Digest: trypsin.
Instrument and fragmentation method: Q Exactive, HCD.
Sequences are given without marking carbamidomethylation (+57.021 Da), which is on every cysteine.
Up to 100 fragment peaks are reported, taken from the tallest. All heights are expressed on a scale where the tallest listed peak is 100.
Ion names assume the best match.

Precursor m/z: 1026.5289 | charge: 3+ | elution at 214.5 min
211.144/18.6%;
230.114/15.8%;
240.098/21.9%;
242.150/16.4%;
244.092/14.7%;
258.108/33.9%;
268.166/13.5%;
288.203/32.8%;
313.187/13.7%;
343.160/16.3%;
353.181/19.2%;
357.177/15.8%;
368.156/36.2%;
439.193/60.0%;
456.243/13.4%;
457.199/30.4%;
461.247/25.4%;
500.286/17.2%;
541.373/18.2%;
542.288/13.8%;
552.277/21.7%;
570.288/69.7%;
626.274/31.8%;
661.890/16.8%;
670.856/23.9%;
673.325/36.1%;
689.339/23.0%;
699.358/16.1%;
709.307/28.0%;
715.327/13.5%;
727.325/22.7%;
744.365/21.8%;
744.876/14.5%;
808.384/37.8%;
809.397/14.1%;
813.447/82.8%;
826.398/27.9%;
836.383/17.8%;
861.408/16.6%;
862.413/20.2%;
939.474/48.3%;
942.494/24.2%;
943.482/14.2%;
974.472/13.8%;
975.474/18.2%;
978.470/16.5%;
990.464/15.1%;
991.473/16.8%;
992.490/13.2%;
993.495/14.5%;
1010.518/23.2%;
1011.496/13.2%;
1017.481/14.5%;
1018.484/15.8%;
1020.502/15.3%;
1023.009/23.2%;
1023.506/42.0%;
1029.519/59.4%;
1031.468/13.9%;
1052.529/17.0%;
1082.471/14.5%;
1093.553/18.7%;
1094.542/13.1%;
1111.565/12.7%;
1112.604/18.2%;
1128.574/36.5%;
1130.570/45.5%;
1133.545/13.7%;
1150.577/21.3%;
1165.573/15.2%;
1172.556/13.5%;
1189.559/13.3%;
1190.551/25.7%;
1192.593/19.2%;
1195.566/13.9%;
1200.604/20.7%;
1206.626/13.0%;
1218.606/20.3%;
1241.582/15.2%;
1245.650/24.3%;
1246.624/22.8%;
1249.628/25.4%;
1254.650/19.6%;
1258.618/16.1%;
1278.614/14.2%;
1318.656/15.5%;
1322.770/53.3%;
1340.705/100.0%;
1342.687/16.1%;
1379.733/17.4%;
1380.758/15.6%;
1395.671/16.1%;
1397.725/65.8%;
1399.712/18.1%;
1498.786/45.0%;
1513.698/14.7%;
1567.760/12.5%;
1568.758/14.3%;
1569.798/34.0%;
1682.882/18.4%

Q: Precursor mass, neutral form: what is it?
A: The neutral mass is 3076.565 Da, from (m/z − 1.00728) × 3.

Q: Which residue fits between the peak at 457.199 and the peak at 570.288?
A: The spacing comes out at 113.089. That corresponds to leucine or isoleucine (L/I), residue mass 113.084.

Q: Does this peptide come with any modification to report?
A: None to report.

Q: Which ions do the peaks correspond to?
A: internal LP at 211.144; a(2) at 230.114; b(2)-H2O at 240.098; internal QI at 242.150; internal DQ at 244.092; b(2) at 258.108; internal LPG at 268.166; y(2) at 288.203; internal QAL at 313.187; internal DQI at 357.177; b(3)-H2O at 368.156; b(4)-H2O at 439.193; b(4) at 457.199; b(5)-H2O at 552.277; b(5) at 570.288; internal PGDDQI at 626.274; y(12)++ at 670.856; y(13)++ at 699.358; y(7) at 813.447; y(8) at 942.494; y(9) at 1029.519; b(10) at 1082.471; y(10) at 1130.570; b(11) at 1195.566; y(24)-H2O++ at 1245.650; y(24)++ at 1254.650; y(12) at 1340.705; b(13) at 1395.671; y(13) at 1397.725; y(14) at 1498.786; y(15) at 1569.798; y(16) at 1682.882

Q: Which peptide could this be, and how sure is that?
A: {"EQQALPGDDQITVLATGPLTSEPLAEDLR": 0.99}

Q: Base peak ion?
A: m/z 1340.705 corresponds to y(12), i.e. the last 12 residues (PLTSEPLAEDLR), charge 1+.

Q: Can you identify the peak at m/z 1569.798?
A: Assignment for m/z 1569.798: y(15), i.e. the last 15 residues (ATGPLTSEPLAEDLR), charge 1+.